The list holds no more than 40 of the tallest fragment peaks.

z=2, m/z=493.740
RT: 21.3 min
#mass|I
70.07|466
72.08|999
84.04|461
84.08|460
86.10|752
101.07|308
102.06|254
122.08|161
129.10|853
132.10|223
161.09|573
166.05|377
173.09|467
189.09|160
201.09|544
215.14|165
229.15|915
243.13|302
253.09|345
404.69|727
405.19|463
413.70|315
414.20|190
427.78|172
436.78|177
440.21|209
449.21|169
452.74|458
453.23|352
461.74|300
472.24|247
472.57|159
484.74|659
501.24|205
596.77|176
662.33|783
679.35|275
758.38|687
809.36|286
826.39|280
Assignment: QERPPAM[Oxidation]AA (confident)
PTMs: oxidation on M7 | Intensity explained: 41%
Annotation:
- 70.07: imm. P
- 84.04: imm. E-H2O
- 101.07: a1
- 102.06: imm. E
- 161.09: y2
- 404.69: b7-H2O²⁺
- 405.19: b7-NH3²⁺
- 413.70: b7²⁺
- 440.21: b8-H2O²⁺
- 449.21: b8²⁺
- 461.74: parent-CH4SO²⁺
- 484.74: parent-H2O²⁺
- 662.33: b6-NH3
- 679.35: b6
- 809.36: b7-NH3
- 826.39: b7

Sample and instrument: The sample comes from Homo sapiens. Experimental condition: strain: HMy2.C1R transfected with HLA-B*40:02; material: B lymphoblastoid cells; extract: HLA class I-bound peptides (W6/32 immunoaffinity, acid elution). Data were acquired on peptides that had not been treated with a protease. MS/MS on Q Exactive, fragmentation by HCD.